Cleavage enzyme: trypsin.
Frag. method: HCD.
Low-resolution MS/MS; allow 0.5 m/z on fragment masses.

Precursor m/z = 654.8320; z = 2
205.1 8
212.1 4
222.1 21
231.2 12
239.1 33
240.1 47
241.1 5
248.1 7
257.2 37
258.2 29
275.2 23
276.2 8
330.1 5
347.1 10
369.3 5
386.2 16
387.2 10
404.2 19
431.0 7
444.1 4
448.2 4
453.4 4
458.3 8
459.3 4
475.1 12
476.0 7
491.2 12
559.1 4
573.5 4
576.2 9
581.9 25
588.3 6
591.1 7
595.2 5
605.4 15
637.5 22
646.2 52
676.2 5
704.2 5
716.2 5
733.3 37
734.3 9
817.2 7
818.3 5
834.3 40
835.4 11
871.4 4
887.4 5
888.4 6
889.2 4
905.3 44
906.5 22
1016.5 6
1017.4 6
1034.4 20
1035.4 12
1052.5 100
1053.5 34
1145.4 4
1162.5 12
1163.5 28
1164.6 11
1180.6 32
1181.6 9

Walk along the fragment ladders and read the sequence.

A neutral mass of 1307.649 Da follows from the precursor at m/z 654.8320 with charge 2+.

y series | from C-terminus | start H2O + H+ (19.018):
y2 275.2: +256.2 = perhaps K/Q + K/Q
y4 491.2: +216.0 = a gap consistent with D + T, or E + S
y5 605.4: +114.2 = N
y 733.3: +127.9 = a gap consistent with K/Q, or A + G
y 834.3: +101.0 = T
y 905.3: +71.0 = A
y 1052.5: +147.2 = F
y 1180.6: +128.1 = K/Q
Delta (MH+ - last y): 128.1 = K/Q

b series, read from the N-terminus, starting from a proton (1.007):
b2 257.2: +256.2 = perhaps K/Q + K/Q
b4 475.1: +217.9 = a gap consistent with A + F, or A + M(+15.99), or M + S
b5 576.2: +101.1 = T
b 704.2: +128.0 = a gap consistent with K/Q, or A + G
b 1034.4: +330.2 = an unread stretch
b 1162.5: +128.1 = K/Q
Delta mass, final b ion to full peptide (MH+ minus water): 128.1 = K/Q

Partial sequence: (K/Q)(K/Q)FAT[gap 128.0]N[gap 216.0](K/Q)(K/Q).

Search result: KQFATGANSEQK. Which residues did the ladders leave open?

- GA: calculated 128.059, observed 128.0
- SE: calculated 216.075, observed 216.0
The whole peptide comes to 1307.647 Da, against 1307.649 measured.

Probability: 99%
Peak identities:
m/z 239.1: b2-H2O
m/z 240.1: b2-NH3
m/z 257.2: b2
m/z 275.2: y2
m/z 386.2: b3-H2O or y3-H2O
m/z 404.2: y3 or b3
m/z 458.3: b4-NH3
m/z 475.1: b4
m/z 491.2: y4
m/z 559.1: b5-NH3
m/z 576.2: b5
m/z 581.9: b11++ or y11-H2O++
m/z 588.3: y5-NH3
m/z 605.4: y5
m/z 704.2: b7
m/z 716.2: y7-NH3
m/z 733.3: y7
m/z 734.3: y7 isotope
m/z 834.3: y8
m/z 835.4: y8 isotope
m/z 905.3: y9
m/z 1016.5: b10-H2O
m/z 1017.4: b10-NH3
m/z 1034.4: b10
m/z 1035.4: b10 isotope
m/z 1052.5: y10
m/z 1053.5: y10 isotope
m/z 1145.4: b11-NH3
m/z 1162.5: b11
m/z 1163.5: y11-NH3
m/z 1164.6: y11-NH3 isotope
m/z 1180.6: y11
m/z 1181.6: y11 isotope